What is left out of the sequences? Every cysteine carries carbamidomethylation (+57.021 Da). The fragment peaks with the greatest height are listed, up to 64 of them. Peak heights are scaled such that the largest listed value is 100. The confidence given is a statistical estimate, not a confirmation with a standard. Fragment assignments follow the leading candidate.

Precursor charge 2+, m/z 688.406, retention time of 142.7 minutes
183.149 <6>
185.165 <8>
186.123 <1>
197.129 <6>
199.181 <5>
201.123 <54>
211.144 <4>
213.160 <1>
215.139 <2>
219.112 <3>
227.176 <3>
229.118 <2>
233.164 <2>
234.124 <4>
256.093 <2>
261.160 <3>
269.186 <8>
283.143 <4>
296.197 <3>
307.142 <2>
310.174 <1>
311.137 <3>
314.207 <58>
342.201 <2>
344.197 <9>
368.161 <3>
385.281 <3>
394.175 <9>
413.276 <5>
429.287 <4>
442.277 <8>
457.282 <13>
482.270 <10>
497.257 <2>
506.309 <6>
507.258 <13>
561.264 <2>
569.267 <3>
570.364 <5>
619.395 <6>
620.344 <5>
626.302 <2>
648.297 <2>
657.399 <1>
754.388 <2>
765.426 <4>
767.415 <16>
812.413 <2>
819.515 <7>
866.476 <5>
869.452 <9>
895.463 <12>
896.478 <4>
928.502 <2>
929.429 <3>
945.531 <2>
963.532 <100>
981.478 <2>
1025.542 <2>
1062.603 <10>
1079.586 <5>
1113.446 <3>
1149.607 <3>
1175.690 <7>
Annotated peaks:
307.14: y2
394.18: y3
507.26: y4
620.34: y5
767.42: y6
866.48: y7
963.53: y8
482.27: y8++
1062.60: y9
1175.69: y10
201.12: b2
314.21: b3
413.28: b4
945.53: y8-H2O
296.20: b3-H2O
385.28: a4
185.17: int. LV-CO
197.13: int. VP
199.18: int. LL-CO
213.16: int. LV
227.18: int. LL
233.16: int. FI-CO
261.16: int. FI
344.20: int. PVF
457.28: int. PVFI
570.36: int. PVFII
657.40: int. PVFIIS
Sequences that fit: {"SLLVPVFIISCK": "confident, 99%"}
Molecular formula: C65H110N14O16S | Calculated monoisotopic mass: 1374.7945 Da | Intensity explained: 72% | Cleavages seen: 9 of 11 | Measured neutral mass: 1374.797 Da | Order not fixed by the main ion series: S1-L2, C11-K12

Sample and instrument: Sample from Homo sapiens. Recorded for this sample: run type: fraction series; material: cell lysate tryptic digest; method: 2D SCX-RP UHPLC-MS/MS, long gradients; fraction: SCX 50 mM salt step. The data were collected using HCD fragmentation.